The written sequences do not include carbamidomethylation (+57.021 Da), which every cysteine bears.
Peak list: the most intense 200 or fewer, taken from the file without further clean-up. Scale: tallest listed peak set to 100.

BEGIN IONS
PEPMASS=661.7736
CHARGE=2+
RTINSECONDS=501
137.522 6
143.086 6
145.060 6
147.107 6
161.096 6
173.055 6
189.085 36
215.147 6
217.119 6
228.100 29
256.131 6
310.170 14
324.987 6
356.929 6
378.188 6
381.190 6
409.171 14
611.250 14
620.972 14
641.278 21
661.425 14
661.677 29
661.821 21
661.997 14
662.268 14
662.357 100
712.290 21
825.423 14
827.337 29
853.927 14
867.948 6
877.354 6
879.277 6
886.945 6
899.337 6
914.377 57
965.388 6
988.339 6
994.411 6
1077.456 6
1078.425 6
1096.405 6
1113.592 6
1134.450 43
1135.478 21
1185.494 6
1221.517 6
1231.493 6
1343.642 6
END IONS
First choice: TSGYSDATDDYK
Confidence in the match: very strong
Other candidates: n/a
Mods: none
Formula: C55H79N13O25
Precursor mass error: +1.2 ppm
Explained intensity: 38%
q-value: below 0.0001
Observed mass: 1321.533 Da
Labelled peaks: 310.170 (y2), 641.278 (y5), 827.337 (y7), 914.377 (y8), 1077.456 (y9), 1134.450 (y10), 611.250 (y11++), 189.085 (b2), 409.171 (b4), 228.100 (b3-H2O), 145.060 (internal-SG)

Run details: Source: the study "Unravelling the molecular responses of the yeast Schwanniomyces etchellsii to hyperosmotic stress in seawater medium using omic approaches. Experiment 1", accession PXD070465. Experimental condition: organism: Schwanniomyces etchellsii; strain: CECT 11406; material: yeast cells. Enzymatic digestion was performed using trypsin. Which instrument? TripleTOF 6600+.